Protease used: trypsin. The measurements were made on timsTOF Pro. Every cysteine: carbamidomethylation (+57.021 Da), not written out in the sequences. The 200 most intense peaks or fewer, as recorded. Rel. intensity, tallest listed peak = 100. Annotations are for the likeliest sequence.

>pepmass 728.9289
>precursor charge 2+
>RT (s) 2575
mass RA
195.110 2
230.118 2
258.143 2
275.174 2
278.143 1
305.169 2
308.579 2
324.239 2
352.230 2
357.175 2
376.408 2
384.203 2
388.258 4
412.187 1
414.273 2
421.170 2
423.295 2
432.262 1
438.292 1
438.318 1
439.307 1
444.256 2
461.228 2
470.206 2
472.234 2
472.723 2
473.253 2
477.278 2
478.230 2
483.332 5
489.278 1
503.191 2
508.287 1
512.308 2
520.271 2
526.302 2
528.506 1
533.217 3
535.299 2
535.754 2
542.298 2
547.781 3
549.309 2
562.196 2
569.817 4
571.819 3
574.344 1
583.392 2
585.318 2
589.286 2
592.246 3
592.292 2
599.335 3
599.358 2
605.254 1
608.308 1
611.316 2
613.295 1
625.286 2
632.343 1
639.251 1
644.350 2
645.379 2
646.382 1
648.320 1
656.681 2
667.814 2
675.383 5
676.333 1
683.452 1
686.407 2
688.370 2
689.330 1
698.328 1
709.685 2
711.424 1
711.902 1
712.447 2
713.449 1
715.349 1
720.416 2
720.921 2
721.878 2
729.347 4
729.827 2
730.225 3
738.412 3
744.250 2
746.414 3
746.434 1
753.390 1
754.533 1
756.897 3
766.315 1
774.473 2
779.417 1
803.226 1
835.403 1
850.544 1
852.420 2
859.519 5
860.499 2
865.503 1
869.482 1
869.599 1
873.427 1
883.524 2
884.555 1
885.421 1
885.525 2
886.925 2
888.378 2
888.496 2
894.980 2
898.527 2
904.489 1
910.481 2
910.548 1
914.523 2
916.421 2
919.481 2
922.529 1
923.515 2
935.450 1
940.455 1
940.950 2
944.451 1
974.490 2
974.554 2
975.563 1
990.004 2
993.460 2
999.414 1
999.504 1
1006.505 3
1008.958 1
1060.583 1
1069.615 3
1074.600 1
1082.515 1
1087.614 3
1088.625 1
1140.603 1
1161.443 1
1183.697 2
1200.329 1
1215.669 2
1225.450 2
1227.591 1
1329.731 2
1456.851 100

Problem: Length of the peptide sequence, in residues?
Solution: It contains 13 residues.

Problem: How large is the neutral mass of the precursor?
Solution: The m/z less the proton mass (1.00728), all multiplied by 2, is 1455.843 Da.

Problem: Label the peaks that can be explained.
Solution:
275.174 → y3 +AGK
388.258 → y4 +L
574.344 → y5 +W
675.383 → y6 +T
746.414 → y7 +A
859.519 → y8 +L
1087.614 → y10 +LD
1215.669 → y11 +Q
483.332 → b4
883.524 → b8
1069.615 → b9 +W
535.299 → b9^2
258.143 → y3-NH3
599.335 → y11-H2O^2
352.230 → b3-H2O
865.503 → b8-H2O
526.302 → b9-H2O^2
720.416 → precursor-NH3^2
1456.851 → precursor
720.921 → precursor-NH3^2+i
1088.625 → y10+i

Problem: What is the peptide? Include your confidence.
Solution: KIQLDLATWLAGK - high

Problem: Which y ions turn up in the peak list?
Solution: y3, y4, y5, y6, y7, y8, y10 and y11.

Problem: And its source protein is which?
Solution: LptE superfamily protein (CCNA_03866, A0A0H3CG81), residues 151 to 163.

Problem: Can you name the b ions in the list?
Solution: b4, b8 and b9.